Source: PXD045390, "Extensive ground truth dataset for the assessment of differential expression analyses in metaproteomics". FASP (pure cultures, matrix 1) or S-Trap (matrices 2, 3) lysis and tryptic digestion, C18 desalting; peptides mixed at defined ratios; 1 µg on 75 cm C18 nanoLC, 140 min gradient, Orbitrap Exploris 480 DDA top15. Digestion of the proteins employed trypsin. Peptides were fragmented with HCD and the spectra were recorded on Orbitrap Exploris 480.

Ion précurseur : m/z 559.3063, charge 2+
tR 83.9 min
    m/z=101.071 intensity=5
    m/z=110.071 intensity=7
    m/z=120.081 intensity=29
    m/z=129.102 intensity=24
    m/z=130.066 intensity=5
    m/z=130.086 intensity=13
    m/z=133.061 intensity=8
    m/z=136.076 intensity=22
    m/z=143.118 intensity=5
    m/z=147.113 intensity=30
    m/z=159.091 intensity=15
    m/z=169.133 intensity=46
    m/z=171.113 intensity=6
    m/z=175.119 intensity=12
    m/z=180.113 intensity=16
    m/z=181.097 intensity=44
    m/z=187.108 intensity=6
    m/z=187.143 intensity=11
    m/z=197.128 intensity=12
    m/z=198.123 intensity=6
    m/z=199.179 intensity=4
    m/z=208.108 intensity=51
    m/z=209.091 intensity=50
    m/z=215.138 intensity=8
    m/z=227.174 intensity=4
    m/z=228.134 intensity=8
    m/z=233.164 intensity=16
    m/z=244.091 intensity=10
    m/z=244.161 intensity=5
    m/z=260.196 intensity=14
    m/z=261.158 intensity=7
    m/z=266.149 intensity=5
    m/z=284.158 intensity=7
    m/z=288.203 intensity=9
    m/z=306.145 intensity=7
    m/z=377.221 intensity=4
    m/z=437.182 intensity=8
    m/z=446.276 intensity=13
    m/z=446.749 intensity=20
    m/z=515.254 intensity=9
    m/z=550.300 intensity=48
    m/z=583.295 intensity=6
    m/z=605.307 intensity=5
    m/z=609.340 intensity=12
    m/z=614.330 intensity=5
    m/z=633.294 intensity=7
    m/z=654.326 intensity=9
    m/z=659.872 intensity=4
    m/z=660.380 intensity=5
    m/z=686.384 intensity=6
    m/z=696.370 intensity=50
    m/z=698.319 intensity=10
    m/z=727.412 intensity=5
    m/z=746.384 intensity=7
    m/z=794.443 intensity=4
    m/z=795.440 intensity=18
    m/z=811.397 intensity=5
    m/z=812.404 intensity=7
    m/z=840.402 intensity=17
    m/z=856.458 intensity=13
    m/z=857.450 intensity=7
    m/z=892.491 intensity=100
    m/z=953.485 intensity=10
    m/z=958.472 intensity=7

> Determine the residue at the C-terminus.
Lysine, K.

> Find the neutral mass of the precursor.
1116.598 Da; that is (m/z − 1.00728) times 2.

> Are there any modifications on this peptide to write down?
No modifications to list.

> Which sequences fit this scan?
QPPVSYWLK (99%)

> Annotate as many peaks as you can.
101.07 (a(1)+), 129.10 (y(1)-H2O+), 130.09 (y(1)-NH3+), 136.08 (Imm-Y), 147.11 (y(1)+), 159.09 (Imm-W), 169.13 (internal-PV-CO), 187.11 (internal-VS), 197.13 (internal-PV), 198.12 (a(2)+), 208.11 (b(2)-H2O+), 209.09 (b(2)-NH3+), 260.20 (y(2)+), 266.15 (internal-PVS-H2O), 284.16 (internal-PVS), 306.15 (b(3)-NH3+), 437.18 (internal-SYW), 446.28 (y(3)+), 446.75 (y(7)++), 550.30 (precursor-H2O++), 609.34 (y(4)+), 654.33 (b(6)-H2O+), 696.37 (y(5)+), 746.38 (internal-PVSYWL), 795.44 (y(6)+), 840.40 (b(7)-H2O+), 892.49 (y(7)+), 953.49 (b(8)-H2O+)

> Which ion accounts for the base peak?
The m/z 892.491 peak is y(7)+, meaning the last 7 residues (PVSYWLK), charge 1+.

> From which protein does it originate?
Large ribosomal subunit protein uL11 (rplK, Q1MIF4, Rhizobium johnstonii), residues 73 to 81 (not unique: other genes encoding it, 1).